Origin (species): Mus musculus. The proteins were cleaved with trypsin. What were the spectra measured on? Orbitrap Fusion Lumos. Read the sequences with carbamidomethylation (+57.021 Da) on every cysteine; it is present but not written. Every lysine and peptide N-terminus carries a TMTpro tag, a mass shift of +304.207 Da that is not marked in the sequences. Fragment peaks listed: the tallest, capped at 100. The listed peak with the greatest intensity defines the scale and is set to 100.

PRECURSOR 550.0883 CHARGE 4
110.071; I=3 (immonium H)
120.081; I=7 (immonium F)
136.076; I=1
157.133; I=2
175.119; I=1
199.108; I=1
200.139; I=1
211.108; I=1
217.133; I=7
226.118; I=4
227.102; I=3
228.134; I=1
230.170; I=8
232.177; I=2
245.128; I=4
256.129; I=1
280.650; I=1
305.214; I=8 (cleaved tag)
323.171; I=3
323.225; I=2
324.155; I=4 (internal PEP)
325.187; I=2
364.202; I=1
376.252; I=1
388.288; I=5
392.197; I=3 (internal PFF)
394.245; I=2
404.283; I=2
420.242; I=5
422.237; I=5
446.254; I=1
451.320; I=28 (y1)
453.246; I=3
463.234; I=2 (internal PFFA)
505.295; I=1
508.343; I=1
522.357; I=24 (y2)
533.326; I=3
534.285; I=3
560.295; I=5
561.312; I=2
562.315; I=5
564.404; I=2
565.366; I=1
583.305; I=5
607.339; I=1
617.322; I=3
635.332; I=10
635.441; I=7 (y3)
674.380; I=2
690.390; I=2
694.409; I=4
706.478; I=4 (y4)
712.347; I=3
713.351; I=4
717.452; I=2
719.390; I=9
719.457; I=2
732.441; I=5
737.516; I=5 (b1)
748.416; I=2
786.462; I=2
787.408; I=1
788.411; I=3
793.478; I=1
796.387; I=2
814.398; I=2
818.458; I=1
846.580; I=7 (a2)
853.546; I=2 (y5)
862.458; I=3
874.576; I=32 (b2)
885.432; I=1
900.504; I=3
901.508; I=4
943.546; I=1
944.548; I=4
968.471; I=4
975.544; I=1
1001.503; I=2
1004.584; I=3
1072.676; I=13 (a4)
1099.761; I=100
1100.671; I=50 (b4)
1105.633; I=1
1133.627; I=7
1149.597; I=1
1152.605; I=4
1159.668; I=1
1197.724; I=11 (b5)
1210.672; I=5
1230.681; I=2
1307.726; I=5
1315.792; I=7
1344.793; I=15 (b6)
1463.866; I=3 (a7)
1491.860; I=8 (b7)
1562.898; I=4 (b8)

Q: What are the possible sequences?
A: {"KHPEPFFALAK": "very high"}
Probably mixed in: DNTINLIHTFR/3 at m/z 549.98, with y1 175.119 | b2 534.285 | y4 560.295 | b3 635.332 | b4 748.416 | y6 786.462 | b5 862.458 | y7 900.504 | b6 975.544